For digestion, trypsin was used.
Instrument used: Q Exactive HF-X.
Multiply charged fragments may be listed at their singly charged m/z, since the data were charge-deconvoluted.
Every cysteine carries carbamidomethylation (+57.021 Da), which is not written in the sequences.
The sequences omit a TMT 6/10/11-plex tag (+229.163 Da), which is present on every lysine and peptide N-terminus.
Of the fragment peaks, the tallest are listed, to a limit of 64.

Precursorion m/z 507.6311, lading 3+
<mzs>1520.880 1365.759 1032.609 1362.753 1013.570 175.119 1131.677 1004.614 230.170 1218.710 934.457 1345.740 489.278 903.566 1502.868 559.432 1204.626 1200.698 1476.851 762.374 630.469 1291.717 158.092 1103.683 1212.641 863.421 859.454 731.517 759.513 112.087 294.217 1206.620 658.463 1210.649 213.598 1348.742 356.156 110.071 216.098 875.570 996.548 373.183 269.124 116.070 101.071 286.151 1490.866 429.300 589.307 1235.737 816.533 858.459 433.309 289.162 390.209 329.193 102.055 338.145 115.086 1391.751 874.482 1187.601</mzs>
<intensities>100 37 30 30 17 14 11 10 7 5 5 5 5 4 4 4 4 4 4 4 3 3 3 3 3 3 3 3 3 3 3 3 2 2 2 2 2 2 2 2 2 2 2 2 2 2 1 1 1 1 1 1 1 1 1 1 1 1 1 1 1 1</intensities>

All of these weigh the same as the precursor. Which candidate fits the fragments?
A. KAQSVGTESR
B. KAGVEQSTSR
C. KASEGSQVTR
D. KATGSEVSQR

KATGSEVSQR, candidate D. Tally of matched b and y ions: 5 for A, 5 for B, 5 for C and 14 for D.

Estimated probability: 0.99
Annotated peaks: 175.119 -> y1; 390.209 -> y3; 489.278 -> y4; 762.374 -> y7; 863.421 -> y8; 934.457 -> y9; 294.217 -> b1²⁺; 658.463 -> b2; 759.513 -> b3; 816.533 -> b4; 903.566 -> b5; 1032.609 -> b6; 1131.677 -> b7; 1218.710 -> b8; 158.092 -> y1-NH3; 286.151 -> y2-NH3; 373.183 -> y3-NH3; 1200.698 -> b8-H2O; 559.432 -> a1; 630.469 -> a2; 731.517 -> a3; 875.570 -> a5; 1004.614 -> a6; 1103.683 -> a7; 1520.880 -> prec; 101.071 -> imm(Q); 102.055 -> imm(E); 112.087 -> imm(R-NH3); 230.170 -> whole tag